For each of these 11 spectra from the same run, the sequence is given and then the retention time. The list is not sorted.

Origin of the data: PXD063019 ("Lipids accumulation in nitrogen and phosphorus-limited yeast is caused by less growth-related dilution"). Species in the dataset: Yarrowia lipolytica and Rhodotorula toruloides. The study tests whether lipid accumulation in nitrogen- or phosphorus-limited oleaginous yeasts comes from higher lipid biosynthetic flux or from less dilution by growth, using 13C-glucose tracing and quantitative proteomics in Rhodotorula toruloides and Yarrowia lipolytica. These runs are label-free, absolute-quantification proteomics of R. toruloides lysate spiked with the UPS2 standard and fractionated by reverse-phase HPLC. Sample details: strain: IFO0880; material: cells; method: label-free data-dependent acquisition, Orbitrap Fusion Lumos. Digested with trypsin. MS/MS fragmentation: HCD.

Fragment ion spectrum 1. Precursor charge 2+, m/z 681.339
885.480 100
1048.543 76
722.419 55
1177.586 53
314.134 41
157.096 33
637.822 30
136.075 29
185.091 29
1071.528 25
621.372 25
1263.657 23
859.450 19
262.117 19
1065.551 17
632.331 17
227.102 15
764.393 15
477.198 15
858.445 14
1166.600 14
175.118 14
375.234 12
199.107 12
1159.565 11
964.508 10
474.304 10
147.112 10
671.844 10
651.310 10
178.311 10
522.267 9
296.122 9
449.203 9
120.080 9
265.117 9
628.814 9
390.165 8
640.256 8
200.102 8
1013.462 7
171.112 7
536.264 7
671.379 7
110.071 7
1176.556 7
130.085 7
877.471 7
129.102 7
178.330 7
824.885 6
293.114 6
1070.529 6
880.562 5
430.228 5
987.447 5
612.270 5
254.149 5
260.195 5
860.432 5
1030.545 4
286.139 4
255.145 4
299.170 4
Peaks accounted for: y_1 = 175.118 | y_3 = 375.234 | y_4 = 474.304 | y_5 = 621.372 | y_6 = 722.419 | y_7 = 885.480 | y_8 = 1048.543 | y_9 = 1177.586 | y_10^2 = 637.822 | b_2 = 185.091 | b_3 = 314.134 | b_4 = 477.198 | b_5 = 640.256 | b_8 = 987.447 | y_8-18 = 1030.545 | y_9-18 = 1159.565 | y_10-18^2 = 628.814 | b_3-18 = 296.122 | a_2 = 157.096 | a_3 = 286.139 | a_4 = 449.203 | int. PE-28 = 199.107 | int. PE = 227.102 | int. YT = 265.117 | int. EY = 293.114 | int. PEY = 390.165 | immonium F = 120.080 | immonium Y = 136.075
First choice: SPEYYTFVSLR
Probability correct: 0.99
Eluted at 67.2 min

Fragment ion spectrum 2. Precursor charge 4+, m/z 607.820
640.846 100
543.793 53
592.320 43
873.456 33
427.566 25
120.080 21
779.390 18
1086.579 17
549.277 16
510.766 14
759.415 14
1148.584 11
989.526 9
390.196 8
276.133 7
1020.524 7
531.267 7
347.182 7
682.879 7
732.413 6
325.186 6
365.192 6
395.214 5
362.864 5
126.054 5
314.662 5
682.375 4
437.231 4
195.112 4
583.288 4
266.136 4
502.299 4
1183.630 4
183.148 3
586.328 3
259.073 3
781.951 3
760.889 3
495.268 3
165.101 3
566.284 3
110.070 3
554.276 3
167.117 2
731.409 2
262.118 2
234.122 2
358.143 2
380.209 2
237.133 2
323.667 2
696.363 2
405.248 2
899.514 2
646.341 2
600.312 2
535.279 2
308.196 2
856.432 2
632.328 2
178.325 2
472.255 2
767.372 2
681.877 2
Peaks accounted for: y_5 = 554.276 | y_7 = 779.390 | y_7^2 = 390.196 | y_9 = 989.526 | y_9^2 = 495.268 | y_10 = 1086.579 | y_10^2 = 543.793 | y_10^3 = 362.864 | y_11 = 1183.630 | y_11^2 = 592.320 | y_11^3 = 395.214 | y_12^2 = 640.846 | y_12^3 = 427.566 | b_2 = 237.133 | b_3 = 365.192 | b_5 = 549.277 | b_6^2 = 323.667 | b_7 = 759.415 | b_7^2 = 380.209 | b_8 = 873.456 | b_8^2 = 437.231 | b_9 = 1020.524 | b_9^2 = 510.766 | b_10 = 1148.584 | y_10-17^2 = 535.279 | y_12-17^2 = 632.328 | y_13-17^2 = 696.363 | b_3-18 = 347.182 | b_5-18 = 531.267 | b_5-18^2 = 266.136 | b_6-18^2 = 314.662 | b_8-17 = 856.432 | b_10-17^2 = 566.284 | int. PP-28 = 167.117 | int. PP = 195.112 | int. NF-28 = 234.122 | int. NF = 262.118 | int. FQ = 276.133 | int. PPI = 308.196 | int. VQP = 325.186 | int. PPPI = 405.248 | int. PLNF = 472.255 | int. PPPPI = 502.299 | int. PLNFQ = 600.312 | immonium H = 110.070 | immonium F = 120.080
First choice: HVQPSPLNFQPPPPIPQNAHGR
Probability correct: 0.99
Eluted at 56.1 min

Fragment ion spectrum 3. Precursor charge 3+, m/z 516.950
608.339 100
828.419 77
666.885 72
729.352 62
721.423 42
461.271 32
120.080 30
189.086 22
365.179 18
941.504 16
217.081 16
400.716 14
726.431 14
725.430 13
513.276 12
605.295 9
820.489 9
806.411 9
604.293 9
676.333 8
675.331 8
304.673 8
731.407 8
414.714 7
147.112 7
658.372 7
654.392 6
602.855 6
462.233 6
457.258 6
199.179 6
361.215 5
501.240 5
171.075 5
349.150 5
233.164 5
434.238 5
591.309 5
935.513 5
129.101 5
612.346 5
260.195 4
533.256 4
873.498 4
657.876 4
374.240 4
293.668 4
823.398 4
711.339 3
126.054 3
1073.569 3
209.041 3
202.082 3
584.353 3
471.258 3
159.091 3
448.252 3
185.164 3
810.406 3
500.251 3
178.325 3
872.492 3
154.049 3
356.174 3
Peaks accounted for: y_1 = 147.112 | y_2 = 260.195 | y_3 = 374.240 | y_4 = 461.271 | y_5 = 608.339 | y_5^2 = 304.673 | y_6 = 721.423 | y_6^2 = 361.215 | y_7 = 820.489 | y_8 = 935.513 | y_10^2 = 602.855 | y_11^2 = 666.885 | y_12^2 = 731.407 | b_2 = 217.081 | b_4 = 501.240 | b_6 = 729.352 | b_6^2 = 365.179 | b_7 = 828.419 | b_7^2 = 414.714 | b_8 = 941.504 | b_8^2 = 471.258 | y_1-18 = 129.101 | y_5-17 = 591.309 | y_11-18^2 = 657.876 | y_11-17^2 = 658.372 | b_6-18 = 711.339 | b_6-18^2 = 356.174 | b_7-18 = 810.406 | a_2 = 189.086 | int. SN = 202.082 | int. FSN = 349.150 | int. LFSN = 462.233 | int. QRLD = 513.276 | immonium F = 120.080
First choice: SEQRLDVLFSNIK
Probability correct: 0.99
Further peaks fit a co-eluting peptide: ARELLAAFAAAEADK, 3+, precursor 516.28. Ions: y_5 = 533.256 | y_6 = 604.293 | b_6 = 654.392 | y_7 = 675.331 | b_7 = 725.430 | b_8 = 872.492
Eluted at 65.2 min

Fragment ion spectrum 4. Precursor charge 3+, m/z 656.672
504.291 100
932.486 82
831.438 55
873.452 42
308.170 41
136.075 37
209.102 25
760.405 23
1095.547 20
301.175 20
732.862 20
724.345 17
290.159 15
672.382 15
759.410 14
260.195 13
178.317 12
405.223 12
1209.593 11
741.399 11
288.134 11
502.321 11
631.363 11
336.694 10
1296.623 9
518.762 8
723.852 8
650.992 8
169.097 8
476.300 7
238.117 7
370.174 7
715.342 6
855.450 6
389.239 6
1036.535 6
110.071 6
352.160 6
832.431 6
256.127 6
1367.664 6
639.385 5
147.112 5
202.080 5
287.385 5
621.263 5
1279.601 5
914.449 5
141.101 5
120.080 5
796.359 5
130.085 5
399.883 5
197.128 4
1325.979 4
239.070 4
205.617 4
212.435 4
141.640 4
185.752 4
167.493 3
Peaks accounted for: y_1 = 147.112 | y_2 = 260.195 | y_3 = 389.239 | y_4 = 502.321 | y_5 = 631.363 | y_6 = 760.405 | y_7 = 831.438 | y_8 = 932.486 | y_9 = 1095.547 | y_10 = 1209.593 | y_11 = 1296.623 | y_12 = 1367.664 | y_13^2 = 732.862 | b_2 = 209.102 | b_3 = 308.170 | b_4 = 405.223 | b_5 = 504.291 | b_6^2 = 301.175 | b_7 = 672.382 | b_7^2 = 336.694 | b_8 = 759.410 | b_9 = 873.452 | b_10^2 = 518.762 | y_1-17 = 130.085 | y_11-17 = 1279.601 | y_13-18^2 = 723.852 | y_13-17^2 = 724.345 | b_3-18 = 290.159 | b_8-18 = 741.399 | b_9-18 = 855.450 | precursor-17^3 = 650.992 | int. PA-28 = 141.101 | int. PA = 169.097 | int. VP = 197.128 | int. SN = 202.080 | int. PAS-18 = 238.117 | int. PAS = 256.127 | immonium H = 110.071 | immonium Y = 136.075
First choice: HAVPVPASNYTAEEIELK
Probability correct: 0.99
Eluted at 55.5 min

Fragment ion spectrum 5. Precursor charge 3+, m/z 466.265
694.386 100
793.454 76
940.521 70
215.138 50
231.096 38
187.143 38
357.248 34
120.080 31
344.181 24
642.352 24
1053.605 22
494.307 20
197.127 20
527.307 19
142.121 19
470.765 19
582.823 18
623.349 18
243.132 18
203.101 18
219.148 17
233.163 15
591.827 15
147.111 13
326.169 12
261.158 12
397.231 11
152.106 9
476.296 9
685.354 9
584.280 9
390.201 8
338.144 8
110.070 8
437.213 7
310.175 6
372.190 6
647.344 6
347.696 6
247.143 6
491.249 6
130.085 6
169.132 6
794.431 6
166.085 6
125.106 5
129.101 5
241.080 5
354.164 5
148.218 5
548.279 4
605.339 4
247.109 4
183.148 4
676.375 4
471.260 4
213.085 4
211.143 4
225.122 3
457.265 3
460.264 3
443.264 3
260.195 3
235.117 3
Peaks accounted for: y_1 = 147.111 | y_2 = 260.195 | y_3 = 357.248 | y_4 = 494.307 | y_5 = 623.349 | y_6 = 694.386 | y_6^2 = 347.696 | y_7 = 793.454 | y_7^2 = 397.231 | y_8 = 940.521 | y_8^2 = 470.765 | y_9 = 1053.605 | y_9^2 = 527.307 | y_10^2 = 591.827 | y_11^2 = 642.352 | b_2 = 215.138 | b_3 = 344.181 | b_4 = 457.265 | y_1-18 = 129.101 | y_1-17 = 130.085 | y_4-18 = 476.296 | y_5-18 = 605.339 | y_6-18 = 676.375 | y_10-18^2 = 582.823 | b_2-18 = 197.127 | b_3-18 = 326.169 | a_2 = 187.143 | precursor-18^3 = 460.264 | int. PI-28 = 183.148 | int. TE-28 = 203.101 | int. PI = 211.143 | int. TE-18 = 213.085 | int. FV-28 = 219.148 | int. EL-18 = 225.122 | int. TE = 231.096 | int. LF-28 = 233.163 | int. HP = 235.117 | int. EL = 243.132 | int. FV = 247.143 | int. LF = 261.158 | int. AEH = 338.144 | int. ELF-18 = 372.190 | int. ELF = 390.201 | int. VAEH = 437.213 | int. TELF = 491.249 | immonium H = 110.070 | immonium F = 120.080
First choice: LTELFVAEHPIK
Probability correct: 0.99
Eluted at 56.8 min

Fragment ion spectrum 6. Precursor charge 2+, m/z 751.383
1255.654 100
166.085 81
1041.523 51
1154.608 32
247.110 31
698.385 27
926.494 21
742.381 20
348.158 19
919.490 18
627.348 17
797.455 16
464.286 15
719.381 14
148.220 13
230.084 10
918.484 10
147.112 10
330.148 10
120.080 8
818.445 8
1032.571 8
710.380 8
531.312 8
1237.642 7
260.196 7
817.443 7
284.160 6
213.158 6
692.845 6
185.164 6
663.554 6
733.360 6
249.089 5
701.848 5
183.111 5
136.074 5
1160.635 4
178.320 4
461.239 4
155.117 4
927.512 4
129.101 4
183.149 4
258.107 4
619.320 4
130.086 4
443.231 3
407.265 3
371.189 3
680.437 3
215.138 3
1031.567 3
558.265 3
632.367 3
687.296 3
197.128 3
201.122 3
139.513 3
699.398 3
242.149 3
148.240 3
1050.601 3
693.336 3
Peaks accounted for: y_1 = 147.112 | y_2 = 260.196 | y_3 = 407.265 | y_4 = 464.286 | y_5 = 627.348 | y_6 = 698.385 | y_7 = 797.455 | y_8 = 926.494 | y_9 = 1041.523 | y_10 = 1154.608 | y_11 = 1255.654 | y_12^2 = 701.848 | b_2 = 247.110 | b_3 = 348.158 | b_4 = 461.239 | y_1-18 = 129.101 | y_1-17 = 130.086 | y_11-18 = 1237.642 | y_11-18^2 = 619.320 | y_12-18^2 = 692.845 | y_12-17^2 = 693.336 | b_2-64 = 183.111 | b_3-64 = 284.160 | b_3-18 = 330.148 | b_4-18 = 443.231 | b_6-18 = 687.296 | precursor-64^2 = 719.381 | precursor-18^2 = 742.381 | int. TL-18 = 197.128 | int. TL = 215.138 | int. M[Oxidation]T = 249.089 | immonium F = 120.080 | immonium Y = 136.074
First choice: VM[Oxidation]TLDEVAYGFIK
Probability correct: 0.99
Eluted at 77.8 min

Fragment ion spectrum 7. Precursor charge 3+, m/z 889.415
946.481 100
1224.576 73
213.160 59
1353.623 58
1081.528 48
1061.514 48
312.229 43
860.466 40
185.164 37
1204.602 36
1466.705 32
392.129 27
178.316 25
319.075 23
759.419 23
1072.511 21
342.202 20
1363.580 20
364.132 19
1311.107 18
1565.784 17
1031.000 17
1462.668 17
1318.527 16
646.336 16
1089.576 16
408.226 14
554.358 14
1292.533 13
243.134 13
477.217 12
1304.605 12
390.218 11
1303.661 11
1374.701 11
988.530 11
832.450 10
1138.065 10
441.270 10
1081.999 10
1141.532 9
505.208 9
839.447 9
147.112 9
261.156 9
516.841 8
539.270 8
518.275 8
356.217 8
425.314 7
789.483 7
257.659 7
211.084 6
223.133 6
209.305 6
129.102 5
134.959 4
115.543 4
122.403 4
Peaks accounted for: y_1 = 147.112 | y_3 = 390.218 | y_4 = 518.275 | y_5 = 646.336 | y_6 = 759.419 | y_7 = 860.466 | y_8 = 988.530 | y_9 = 1089.576 | y_10 = 1204.602 | y_11 = 1303.661 | y_12 = 1374.701 | y_18^2 = 1031.000 | y_19^2 = 1081.528 | y_20^2 = 1138.065 | b_2 = 392.129 | b_3 = 505.208 | b_10 = 1292.533 | b_11 = 1363.580 | b_12 = 1462.668 | y_1-18 = 129.102 | y_19-18^2 = 1072.511 | a_2 = 364.132 | a_3 = 477.217
First choice: C[Nethylmaleimide]YITSQNHGYAVDTQTLQQGWK
Probability correct: 0.99
Eluted at 69.7 min

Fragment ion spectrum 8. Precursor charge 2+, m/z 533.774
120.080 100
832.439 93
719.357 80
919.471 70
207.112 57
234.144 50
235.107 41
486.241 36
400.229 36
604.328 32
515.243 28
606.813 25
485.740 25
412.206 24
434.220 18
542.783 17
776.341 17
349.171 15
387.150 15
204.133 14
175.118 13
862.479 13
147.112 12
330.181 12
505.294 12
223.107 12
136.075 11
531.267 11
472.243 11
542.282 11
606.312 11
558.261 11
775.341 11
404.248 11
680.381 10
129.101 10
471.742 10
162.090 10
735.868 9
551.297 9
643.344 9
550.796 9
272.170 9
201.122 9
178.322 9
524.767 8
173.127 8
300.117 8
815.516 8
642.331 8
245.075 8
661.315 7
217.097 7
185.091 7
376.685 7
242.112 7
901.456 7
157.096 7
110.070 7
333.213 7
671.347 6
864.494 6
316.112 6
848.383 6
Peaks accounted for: y_1 = 147.112 | y_2 = 234.144 | y_3 = 333.213 | y_4 = 404.248 | y_6 = 604.328 | y_7 = 719.357 | y_8 = 832.439 | y_9 = 919.471 | b_2 = 235.107 | y_1-18 = 129.101 | y_9-18 = 901.456 | b_2-18 = 217.097 | b_3-18 = 330.181 | a_2 = 207.112 | precursor-18^2 = 524.767 | int. SL-28 = 173.127 | int. SL = 201.122 | int. DAE = 316.112 | int. DAEA = 387.150 | immonium F = 120.080
First choice: FSLDAEAVSK
Probability correct: 0.99
Eluted at 48.6 min

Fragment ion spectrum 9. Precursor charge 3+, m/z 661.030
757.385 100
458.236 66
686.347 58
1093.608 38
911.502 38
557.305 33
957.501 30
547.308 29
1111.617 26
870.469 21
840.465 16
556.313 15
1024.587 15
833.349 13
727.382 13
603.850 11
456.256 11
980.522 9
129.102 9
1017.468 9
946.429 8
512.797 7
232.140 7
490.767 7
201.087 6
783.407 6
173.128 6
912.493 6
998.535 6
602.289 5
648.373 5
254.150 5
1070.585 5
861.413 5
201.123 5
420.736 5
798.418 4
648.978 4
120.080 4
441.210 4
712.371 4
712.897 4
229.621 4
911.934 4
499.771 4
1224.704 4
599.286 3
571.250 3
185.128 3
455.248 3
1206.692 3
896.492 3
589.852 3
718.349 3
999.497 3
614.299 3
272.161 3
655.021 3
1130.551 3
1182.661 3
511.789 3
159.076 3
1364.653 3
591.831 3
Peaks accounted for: y_2 = 232.140 | y_4 = 458.236 | y_4^2 = 229.621 | y_5 = 557.305 | y_6 = 686.347 | y_7 = 757.385 | y_8 = 870.469 | y_9 = 957.501 | y_10 = 1070.585 | b_6 = 614.299 | b_7 = 727.382 | b_8 = 840.465 | b_8^2 = 420.736 | b_9 = 911.502 | b_9^2 = 456.256 | b_10 = 1024.587 | b_10^2 = 512.797 | b_11 = 1111.617 | b_11^2 = 556.313 | b_12 = 1224.704 | b_13^2 = 648.373 | b_14^2 = 712.897 | y_4-17 = 441.210 | b_11-18 = 1093.608 | b_11-18^2 = 547.308 | b_12-18 = 1206.692 | b_12-18^2 = 603.850 | int. LS-28 = 173.128 | int. LA = 185.128 | int. AE = 201.087 | int. LS = 201.123 | int. ALS-18 = 254.150 | int. ALS = 272.161 | int. PMGAEI = 599.286
First choice: KPMGAEILALSIAEVPEGR
Probability correct: 0.99
Further peaks fit a co-eluting peptide: GTTGTQASFLALFDGDHDK, 3+, precursor 660.98. Ions: b_2 = 159.076 | y_5 = 571.250 | y_7 = 833.349 | y_8 = 946.429 | y_9 = 1017.468 | y_10 = 1130.551 | y_12 = 1364.653
Eluted at 81.2 min

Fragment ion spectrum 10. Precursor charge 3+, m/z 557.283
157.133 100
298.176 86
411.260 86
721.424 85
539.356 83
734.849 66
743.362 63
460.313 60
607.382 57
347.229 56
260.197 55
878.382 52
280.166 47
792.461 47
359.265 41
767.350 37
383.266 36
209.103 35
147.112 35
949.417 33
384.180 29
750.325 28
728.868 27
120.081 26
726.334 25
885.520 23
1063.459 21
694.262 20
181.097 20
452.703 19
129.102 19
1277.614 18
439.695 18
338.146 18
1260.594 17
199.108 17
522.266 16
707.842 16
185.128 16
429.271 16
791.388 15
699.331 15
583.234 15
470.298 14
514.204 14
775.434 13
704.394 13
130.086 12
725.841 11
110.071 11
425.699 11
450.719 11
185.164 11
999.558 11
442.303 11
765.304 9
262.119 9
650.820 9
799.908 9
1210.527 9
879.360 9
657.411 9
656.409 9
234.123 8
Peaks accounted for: y_1 = 147.112 | y_2 = 260.197 | y_3 = 347.229 | y_4 = 460.313 | y_5 = 607.382 | y_6 = 721.424 | y_7 = 792.461 | y_10 = 1277.614 | y_11^2 = 707.842 | y_12^2 = 743.362 | y_13^2 = 799.908 | b_2 = 185.128 | b_5 = 522.266 | b_6 = 750.325 | b_7 = 878.382 | b_7^2 = 439.695 | b_8 = 949.417 | b_9 = 1063.459 | b_10 = 1210.527 | y_1-18 = 129.102 | y_1-17 = 130.086 | y_4-18 = 442.303 | y_6-17 = 704.394 | y_7-17 = 775.434 | y_10-17 = 1260.594 | y_11-17^2 = 699.331 | y_12-17^2 = 734.849 | y_13-17^2 = 791.388 | a_2 = 157.133 | int. AH = 209.103 | int. NF-28 = 234.123 | int. NF = 262.119 | int. AHE = 338.146 | immonium H = 110.071 | immonium F = 120.081
First choice: AIAHEC[Nethylmaleimide]QANFISIK
Probability correct: 0.99
Eluted at 57.8 min

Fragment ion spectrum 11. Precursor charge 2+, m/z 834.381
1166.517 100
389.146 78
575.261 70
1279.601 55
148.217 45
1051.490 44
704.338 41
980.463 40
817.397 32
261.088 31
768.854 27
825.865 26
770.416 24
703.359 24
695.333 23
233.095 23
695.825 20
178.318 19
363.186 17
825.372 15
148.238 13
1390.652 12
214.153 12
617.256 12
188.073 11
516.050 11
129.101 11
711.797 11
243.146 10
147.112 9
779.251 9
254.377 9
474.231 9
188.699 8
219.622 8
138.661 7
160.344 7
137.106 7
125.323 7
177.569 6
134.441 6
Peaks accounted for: y_1 = 147.112 | y_3 = 363.186 | y_5 = 575.261 | y_6 = 703.359 | y_7 = 817.397 | y_8 = 980.463 | y_9 = 1051.490 | y_10 = 1166.517 | y_11 = 1279.601 | y_12^2 = 704.338 | y_13^2 = 768.854 | b_2 = 261.088 | b_3 = 389.146 | b_5 = 617.256 | y_1-18 = 129.101 | y_12-17 = 1390.652 | y_12-18^2 = 695.333 | y_12-17^2 = 695.825 | a_2 = 233.095 | precursor-18^2 = 825.372 | precursor-17^2 = 825.865
First choice: MEQIDAYNKPDSEK
Probability correct: 0.99
Eluted at 29.2 min